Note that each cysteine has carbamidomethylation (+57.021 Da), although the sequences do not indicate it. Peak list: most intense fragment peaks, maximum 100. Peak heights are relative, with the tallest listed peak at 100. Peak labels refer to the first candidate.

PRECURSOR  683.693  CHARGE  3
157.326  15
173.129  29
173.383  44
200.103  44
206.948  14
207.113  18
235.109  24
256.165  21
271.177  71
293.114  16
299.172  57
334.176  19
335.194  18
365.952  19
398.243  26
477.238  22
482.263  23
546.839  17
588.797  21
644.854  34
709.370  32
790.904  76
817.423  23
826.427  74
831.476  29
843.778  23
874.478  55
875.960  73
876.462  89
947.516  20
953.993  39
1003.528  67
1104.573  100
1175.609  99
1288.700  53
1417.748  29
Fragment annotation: 200.10 = b3; 207.11 = internal-AY-CO; 235.11 = internal-AY; 256.17 = internal-GVV; 271.18 = a4; 293.11 = internal-YE; 299.17 = b4; 334.18 = internal-VAY; 335.19 = y3; 398.24 = b5; 477.24 = internal-AYEL; 482.26 = y4; 644.85 = y12++; 709.37 = y13++; 790.90 = y14++; 817.42 = y15-H2O++; 826.43 = y15++; 831.48 = y7; 874.48 = b9; 875.96 = y16++; 876.46 = y16++ iso1; 953.99 = y18++; 1003.53 = y9; 1104.57 = y10; 1175.61 = y11; 1288.70 = y12; 1417.75 = y13
Candidate: AAGVVAYELATGDLHVFTSK
Estimated probability: 99%
Elemental formula: C93H145N23O29
Theoretical neutral mass: 2048.0579 Da
Explained intensity: 86%
Cleavages seen: 13 of 19
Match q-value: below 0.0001
Protein: Succinate dehydrogenase flavoprotein subunit (sdhA, A0A0D8FVX5)
Protein positions: 179-198
Species: Ferrimicrobium acidiphilum
Precursor neutral mass: 2048.057 Da

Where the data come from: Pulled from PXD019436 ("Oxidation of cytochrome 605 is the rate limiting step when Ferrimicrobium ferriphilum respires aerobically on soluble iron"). The sample comes from Ferrimicrobium acidiphilum DSM 19497. Conditions of this sample: strain: DSM 19497; material: cells. The proteins had been digested by trypsin. Fragmentation was carried out by HCD, with Orbitrap Fusion as the instrument.